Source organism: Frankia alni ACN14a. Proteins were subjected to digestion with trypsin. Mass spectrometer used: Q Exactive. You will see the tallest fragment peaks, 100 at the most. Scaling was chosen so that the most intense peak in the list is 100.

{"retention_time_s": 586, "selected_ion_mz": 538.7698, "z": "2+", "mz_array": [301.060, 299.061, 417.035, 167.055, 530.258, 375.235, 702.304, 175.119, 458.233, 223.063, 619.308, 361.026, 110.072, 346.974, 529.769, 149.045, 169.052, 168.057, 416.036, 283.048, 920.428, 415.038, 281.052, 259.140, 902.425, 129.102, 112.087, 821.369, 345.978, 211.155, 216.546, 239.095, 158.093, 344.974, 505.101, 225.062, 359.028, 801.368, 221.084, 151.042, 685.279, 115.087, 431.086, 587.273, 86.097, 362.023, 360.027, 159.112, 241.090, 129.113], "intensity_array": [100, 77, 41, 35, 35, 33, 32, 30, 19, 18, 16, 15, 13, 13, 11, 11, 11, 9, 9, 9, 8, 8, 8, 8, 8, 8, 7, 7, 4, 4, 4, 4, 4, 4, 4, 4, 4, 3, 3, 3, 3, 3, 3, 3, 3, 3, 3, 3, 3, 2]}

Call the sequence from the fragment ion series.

In neutral form, the 2+ precursor at m/z 538.7698 has a mass of 1075.525 Da.

Reading from the C-terminal end, the y series starts at water plus a proton (19.018):
y1 175.119: +156.101 = R
y3 375.235: +200.116 = perhaps L/I + S, or T + V (order unknown)
y5 619.308: +244.073 = perhaps D + E, or M(+15.99) + P (order unknown)
y7 821.369: +202.061 = perhaps A + M, or D + S (order unknown)
y8 920.428: +99.059 = V
Remainder from the last y ion to MH+: 156.10 = R

The b-ion series, read from the N-terminus, with a start of 1.007 (one proton):
b? 458.233: +457.226 = a gap of unknown composition
b? 587.273: +129.040 = E
b? 702.304: +115.031 = D
b? 801.368: +99.064 = V
b? 902.425: +101.057 = T
MH+ less water exceeds the last b ion by 156.10, corresponding to R

Putting the steps together: RV<gap 202.061>EDVTR. This is not a full sequence.

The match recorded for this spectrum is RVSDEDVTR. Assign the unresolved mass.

Gap 202.061 -> SD (202.059)
Total: 1075.526 Da calculated, 1075.525 Da from the precursor.

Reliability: 99%
Fragment annotation:
ion	m/z
immonium R-NH3	112.087
a1+	129.113
y1-NH3+	158.093
y1+	175.119
y2-NH3+	259.140
y3+	375.235
b4+	458.233
prec-H2O++	529.769
prec-NH3++	530.258
b5+	587.273
y5+	619.308
b6-NH3+	685.279
b6+	702.304
b7+	801.368
y7+	821.369
b8+	902.425
y8+	920.428